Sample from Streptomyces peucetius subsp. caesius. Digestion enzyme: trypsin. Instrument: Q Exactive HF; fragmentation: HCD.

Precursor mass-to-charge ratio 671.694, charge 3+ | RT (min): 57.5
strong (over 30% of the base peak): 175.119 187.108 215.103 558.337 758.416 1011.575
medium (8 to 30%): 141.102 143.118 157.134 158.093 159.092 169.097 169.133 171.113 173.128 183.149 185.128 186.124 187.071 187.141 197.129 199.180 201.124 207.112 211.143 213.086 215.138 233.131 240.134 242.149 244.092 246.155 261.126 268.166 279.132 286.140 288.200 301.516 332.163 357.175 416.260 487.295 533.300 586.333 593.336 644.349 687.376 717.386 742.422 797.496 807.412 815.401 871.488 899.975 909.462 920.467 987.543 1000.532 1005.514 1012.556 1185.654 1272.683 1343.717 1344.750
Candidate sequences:
- DVLGDAVASK[+57.0215]ELAEAAGLAR (very likely)
Molecular formula: C85H145N25O31
Monoisotopic mass: 2012.0538 Da
Intensity explained: 53%
Backbone bonds with an ion: 13 of 19
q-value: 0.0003
Protein match: SalK (OGH68_14355, A0ABY6I6C0)
Organism: Streptomyces peucetius
Precursor neutral mass: 2012.060 Da
Residues the ladder does not order: D1-V2, L3-V7, G17-L18
Annotated peaks: 143.118 = int LG-CO; 157.134 = int LA-CO; 158.093 = y1-NH3; 171.113 = int LG; 175.119 = y1; 185.128 = int LA; 187.071 = int DA; 187.108 = a2; 215.103 = b2; 242.149 = int AVA; 244.092 = int GDA; 246.155 = y2; 286.140 = int LGD; 357.175 = int LGDA; 416.260 = y4; 487.295 = y5; 558.337 = y6; 593.336 = y11 2+; 687.376 = y7; 758.416 = y8; 871.488 = y9; 899.975 = y18 2+; 1000.532 = y10; 1185.654 = y11; 1272.683 = y12; 1343.717 = y13